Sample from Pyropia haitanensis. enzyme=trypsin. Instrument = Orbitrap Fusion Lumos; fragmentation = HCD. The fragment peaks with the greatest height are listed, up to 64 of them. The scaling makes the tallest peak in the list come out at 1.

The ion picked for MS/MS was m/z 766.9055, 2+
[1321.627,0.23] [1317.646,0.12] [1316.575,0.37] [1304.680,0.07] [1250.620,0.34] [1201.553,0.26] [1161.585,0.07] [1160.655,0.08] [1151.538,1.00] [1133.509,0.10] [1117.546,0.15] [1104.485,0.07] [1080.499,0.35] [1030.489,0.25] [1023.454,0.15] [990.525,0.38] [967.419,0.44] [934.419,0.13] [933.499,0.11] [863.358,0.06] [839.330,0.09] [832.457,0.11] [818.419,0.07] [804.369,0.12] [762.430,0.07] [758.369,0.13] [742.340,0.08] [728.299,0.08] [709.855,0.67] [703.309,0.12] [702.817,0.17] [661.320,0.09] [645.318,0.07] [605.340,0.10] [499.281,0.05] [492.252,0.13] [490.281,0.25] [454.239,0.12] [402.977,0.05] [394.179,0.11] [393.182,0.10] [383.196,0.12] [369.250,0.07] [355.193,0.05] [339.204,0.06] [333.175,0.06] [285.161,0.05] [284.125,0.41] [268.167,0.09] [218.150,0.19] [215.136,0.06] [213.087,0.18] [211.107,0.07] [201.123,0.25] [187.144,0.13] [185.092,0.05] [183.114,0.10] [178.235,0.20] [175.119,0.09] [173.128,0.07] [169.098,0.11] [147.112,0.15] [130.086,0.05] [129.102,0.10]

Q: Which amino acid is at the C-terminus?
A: Lysine (K)

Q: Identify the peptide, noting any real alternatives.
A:
1) EVGSGLGTAGVIVMDK	99%

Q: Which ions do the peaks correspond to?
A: 147.112 y1, 393.182 y3, 492.252 y4, 605.340 y5, 832.457 y8, 933.499 y9, 990.525 y10, 1160.655 y12, 1304.680 y14, 129.102 y1-H2O, 130.086 y1-NH3, 211.107 b2-H2O, 201.123 a2

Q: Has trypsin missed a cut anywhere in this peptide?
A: No, none.

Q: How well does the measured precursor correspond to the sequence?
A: The calculated m/z is 766.9031, so the error is +3.2 ppm.

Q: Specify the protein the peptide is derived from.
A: Uncharacterized protein (I4F81_012620, A0ACC3CJ77, Pyropia yezoensis), residues 384 to 399.